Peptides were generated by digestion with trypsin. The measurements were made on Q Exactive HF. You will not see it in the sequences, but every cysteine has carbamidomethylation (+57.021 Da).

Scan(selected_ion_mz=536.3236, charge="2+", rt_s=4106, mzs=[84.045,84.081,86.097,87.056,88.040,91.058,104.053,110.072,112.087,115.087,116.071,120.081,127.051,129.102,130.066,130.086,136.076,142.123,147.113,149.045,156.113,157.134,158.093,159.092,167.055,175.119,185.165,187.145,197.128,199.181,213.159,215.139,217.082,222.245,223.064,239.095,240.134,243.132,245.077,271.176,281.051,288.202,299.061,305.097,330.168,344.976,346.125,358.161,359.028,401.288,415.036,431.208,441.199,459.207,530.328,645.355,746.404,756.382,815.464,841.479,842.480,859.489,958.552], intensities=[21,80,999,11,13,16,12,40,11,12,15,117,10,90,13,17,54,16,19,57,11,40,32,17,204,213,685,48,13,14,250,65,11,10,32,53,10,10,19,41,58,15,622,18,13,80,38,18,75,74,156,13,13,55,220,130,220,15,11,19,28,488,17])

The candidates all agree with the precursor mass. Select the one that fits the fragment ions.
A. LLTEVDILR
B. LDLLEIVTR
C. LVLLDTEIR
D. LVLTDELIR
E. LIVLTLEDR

D, that is, LVLTDELIR. b and y ion matches: 4 for A, 2 for B, 6 for C, 9 for D and 3 for E.

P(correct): 99%
Identified fragments: L/I immonium (86.097), a2 (185.165), y7 (859.489), b2 (213.159), y6 (746.404), y4 (530.328), y1 (175.119), y5 (645.355), y3 (401.288), int LT (215.139), int LTDE (459.207), int LT-CO (187.145), y2-NH3 (271.176), int TDE (346.125), y1-NH3 (158.093), E-H2O immonium (84.045), y7-H2O (841.479), int DE (245.077), int DEL (358.161), y8 (958.552), y2 (288.202), D immonium (88.040), int LT-H2O (197.128), int TD (217.082), R-NH3 immonium (112.087), int EL (243.132)